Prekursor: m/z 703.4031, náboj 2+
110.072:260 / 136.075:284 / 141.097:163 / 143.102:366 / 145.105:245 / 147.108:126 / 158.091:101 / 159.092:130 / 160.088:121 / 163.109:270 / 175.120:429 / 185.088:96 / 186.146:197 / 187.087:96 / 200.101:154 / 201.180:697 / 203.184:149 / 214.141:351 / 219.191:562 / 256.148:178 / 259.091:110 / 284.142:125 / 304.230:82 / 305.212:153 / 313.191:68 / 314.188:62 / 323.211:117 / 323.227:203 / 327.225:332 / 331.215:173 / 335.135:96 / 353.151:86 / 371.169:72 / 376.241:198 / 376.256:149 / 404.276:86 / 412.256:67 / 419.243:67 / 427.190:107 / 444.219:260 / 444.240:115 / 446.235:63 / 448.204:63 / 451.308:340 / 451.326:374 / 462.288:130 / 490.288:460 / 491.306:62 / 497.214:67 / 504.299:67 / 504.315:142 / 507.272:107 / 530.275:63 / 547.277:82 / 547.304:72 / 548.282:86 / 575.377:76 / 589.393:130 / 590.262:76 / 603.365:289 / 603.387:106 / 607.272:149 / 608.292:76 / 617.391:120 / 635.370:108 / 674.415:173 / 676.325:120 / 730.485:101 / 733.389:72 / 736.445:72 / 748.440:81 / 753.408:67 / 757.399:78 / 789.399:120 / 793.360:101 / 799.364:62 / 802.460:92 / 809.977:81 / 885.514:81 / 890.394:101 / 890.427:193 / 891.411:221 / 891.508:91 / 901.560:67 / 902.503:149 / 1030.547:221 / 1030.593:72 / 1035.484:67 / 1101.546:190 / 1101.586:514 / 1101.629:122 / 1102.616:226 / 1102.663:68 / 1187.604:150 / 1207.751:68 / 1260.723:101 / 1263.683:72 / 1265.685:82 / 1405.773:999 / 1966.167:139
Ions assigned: y1-NH3 158.091; y1 175.120; whole tag 305.212; y3-NH3 314.188; y3 331.215; b1 376.256; b2 504.315; y9-NH3 2+ 507.272; y5 547.277; a3 589.393; b3 617.391; y6 676.325; b4 730.485; y7 789.399; y8 902.503; y9 1030.547
Candidates, best first:
1) (itraq8)-AQILESEGVR (confidence 0.90)
Elemental formula: C53[13C]7H104N17[15N]O20; Calculated monoisotopic mass: 1404.7879 Da; Observed mass: 1404.792 Da; Order not fixed by the main ion series: S6-E7, G8-V9

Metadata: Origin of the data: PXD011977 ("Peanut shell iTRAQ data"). The sample was sourced from Arachis hypogaea. Recorded for this sample: run type: fraction series; material: shell; extract: high-pH reversed-phase peptide fraction; itraq channels: mixed treatment conditions. The digestion used trypsin. Source instrument: TripleTOF 5600.